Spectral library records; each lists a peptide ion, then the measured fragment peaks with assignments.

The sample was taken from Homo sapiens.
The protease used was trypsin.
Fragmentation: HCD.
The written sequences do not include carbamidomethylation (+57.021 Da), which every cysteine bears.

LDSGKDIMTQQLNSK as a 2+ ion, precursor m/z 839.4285
101.071	4	immonium Q
110.071	4	?
126.055	34	?
129.102	100	y1-H2O
130.086	9	y1-NH3
136.075	12	?
138.055	59	?
144.065	9	?
147.113	20	y1
168.065	27	?
169.097	4	?
175.118	12	?
186.076	18	?
186.123	18	int GK
201.123	5	a2
204.086	59	?
229.117	18	b2
234.144	36	y2
240.134	4	?
255.145	4	int SGK-H2O
258.144	5	?
273.155	13	int SGK
274.092	5	?
276.154	5	?
331.159	10	y3-NH3
348.186	40	y3
358.170	5	int TQQ
370.172	9	?
371.229	5	?
388.181	15	int DSGK
461.271	29	y4
486.293	16	?
501.267	15	b5
572.302	10	y5-NH3
589.329	20	y5
598.282	12	b6-H2O
616.290	29	b6
632.307	5	?
653.340	14	y11^2
654.382	17	?
681.854	9	y12^2
700.361	9	y6-NH3
701.378	4	a7
716.353	5	?
717.371	13	?
725.370	45	y13^2
729.378	25	b7
782.877	14	y14^2
818.434	41	y7
820.331	4	?
821.322	5	?
830.417	21	prec-H2O^2
830.911	28	prec-NH3^2
860.411	13	b8
949.476	50	y8
954.501	5	?
961.450	4	b9
1062.552	26	y9
1089.522	5	b10
1160.562	9	y10-NH3
1177.585	49	y10
1209.554	13	?
1218.571	5	?
1330.703	6	?
Conf.: very strong, 99%